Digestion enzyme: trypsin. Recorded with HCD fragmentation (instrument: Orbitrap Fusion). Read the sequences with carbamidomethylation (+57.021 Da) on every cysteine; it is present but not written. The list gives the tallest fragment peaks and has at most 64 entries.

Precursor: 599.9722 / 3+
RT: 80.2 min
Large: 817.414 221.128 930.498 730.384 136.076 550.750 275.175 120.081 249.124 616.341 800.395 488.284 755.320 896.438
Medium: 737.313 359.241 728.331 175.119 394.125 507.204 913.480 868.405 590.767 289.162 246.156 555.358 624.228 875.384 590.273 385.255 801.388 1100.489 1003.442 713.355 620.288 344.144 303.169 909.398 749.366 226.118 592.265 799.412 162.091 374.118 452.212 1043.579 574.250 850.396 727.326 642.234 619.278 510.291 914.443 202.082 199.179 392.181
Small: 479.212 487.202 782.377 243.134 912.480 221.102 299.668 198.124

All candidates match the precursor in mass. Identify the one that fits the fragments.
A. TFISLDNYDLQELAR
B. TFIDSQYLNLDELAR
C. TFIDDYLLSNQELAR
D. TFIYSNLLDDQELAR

Selected: C, TFIDDYLLSNQELAR. Count the b and y ions that match: 6 for A, 5 for B, 13 for C and 6 for D.

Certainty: high
Annotated peaks: 120.08 Imm-F | 136.08 Imm-Y | 175.12 y1 | 202.08 internal-SN | 221.13 a2 | 243.13 internal-EL | 246.16 y2 | 249.12 b2 | 299.67 y5-H2O 2+ | 344.14 internal-IDD | 359.24 y3 | 392.18 internal-DYL | 394.13 internal-DDY | 488.28 y4 | 574.25 b5-H2O | 592.27 b5 | 616.34 y5 | 713.36 y6-NH3 | 727.33 a6 | 730.38 y6 | 737.31 b6-H2O | 755.32 b6 | 799.41 y7-H2O | 800.40 y7-NH3 | 817.41 y7 | 850.40 b7-H2O | 868.41 b7 | 912.48 y8-H2O | 913.48 y8-NH3 | 930.50 y8 | 1043.58 y9